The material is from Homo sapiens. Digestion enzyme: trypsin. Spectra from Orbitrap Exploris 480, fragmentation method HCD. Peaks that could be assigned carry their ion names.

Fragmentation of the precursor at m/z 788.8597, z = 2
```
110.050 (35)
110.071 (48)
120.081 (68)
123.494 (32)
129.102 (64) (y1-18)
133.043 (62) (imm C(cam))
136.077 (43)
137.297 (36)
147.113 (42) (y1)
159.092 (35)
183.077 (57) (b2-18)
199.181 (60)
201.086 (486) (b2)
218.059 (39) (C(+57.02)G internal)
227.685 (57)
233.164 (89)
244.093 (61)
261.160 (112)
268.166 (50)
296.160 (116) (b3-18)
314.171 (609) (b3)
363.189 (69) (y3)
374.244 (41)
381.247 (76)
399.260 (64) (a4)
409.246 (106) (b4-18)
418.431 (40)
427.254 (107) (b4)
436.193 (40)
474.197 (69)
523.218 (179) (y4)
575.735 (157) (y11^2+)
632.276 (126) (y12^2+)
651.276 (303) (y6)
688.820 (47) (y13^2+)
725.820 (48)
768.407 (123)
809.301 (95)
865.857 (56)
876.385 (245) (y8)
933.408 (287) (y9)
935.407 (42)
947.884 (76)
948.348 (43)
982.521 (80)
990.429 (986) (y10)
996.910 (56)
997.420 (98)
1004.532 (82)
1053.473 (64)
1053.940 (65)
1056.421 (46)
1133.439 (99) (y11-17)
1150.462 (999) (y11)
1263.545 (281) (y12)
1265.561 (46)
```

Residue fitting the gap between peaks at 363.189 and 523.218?
The difference is 160.029, which corresponds to cysteine (C) with carbamidomethylation, residue mass 160.031.

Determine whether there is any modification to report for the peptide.
Yes. Reportable: carbamidomethylation on C5 and carbamidomethylation on C12.

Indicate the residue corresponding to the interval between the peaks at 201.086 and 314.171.
gap=113.085; residue=leucine or isoleucine (L/I); residue mass=113.084

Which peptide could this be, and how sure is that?
EALLC(+57.02)GGPQGAC(+57.02)SEK, probability 0.99

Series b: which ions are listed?
b2, b3 and b4.